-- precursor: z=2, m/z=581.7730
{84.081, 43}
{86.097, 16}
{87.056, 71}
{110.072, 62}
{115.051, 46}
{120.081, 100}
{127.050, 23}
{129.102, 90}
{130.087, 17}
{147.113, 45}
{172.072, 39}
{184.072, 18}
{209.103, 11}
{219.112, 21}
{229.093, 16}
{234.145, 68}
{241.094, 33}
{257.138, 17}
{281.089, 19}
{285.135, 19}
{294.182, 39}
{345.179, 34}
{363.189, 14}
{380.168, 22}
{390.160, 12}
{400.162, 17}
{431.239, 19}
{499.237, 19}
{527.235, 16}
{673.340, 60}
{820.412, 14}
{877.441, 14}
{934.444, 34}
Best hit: GGNGGFGNAHFK
ID confidence: secure
Mods: none; Formula: C51H71N17O15; Precursor mass error: -0.1 ppm; Explained intensity: 72%; Cleavages seen: 8 of 11; Protein match: GTPase Obg (obgE, N0B783); Protein positions: 120-131; Measured neutral mass: 1161.531 Da
Ion assignments:
- 120.081: immonium F
- 129.102: y1-H2O
- 87.056: a2
- 110.072: immonium H
- 673.340: y6
- 115.051: b2
- 147.113: y1
- 84.081: immonium K-NH3
- 172.072: GN internal
- 294.182: y2
- 934.444: y9
- 380.168: GNAH internal
- 285.135: HF internal
- 431.239: y3
- 130.087: y1-NH3
- 257.138: HF-CO internal
- 229.093: b3
- 820.412: y7
- 877.441: y8
- 209.103: AH internal

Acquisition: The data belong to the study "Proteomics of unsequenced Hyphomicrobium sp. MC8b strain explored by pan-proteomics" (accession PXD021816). The sample is from Hyphomicrobium sp. MC8b. Recorded for this sample: strain: MC8b; material: cells; medium: mineral minimal medium; time: exponential phase; genome: PRJEB40967. Proteolytic enzyme: trypsin. Recorded on Q Exactive HF.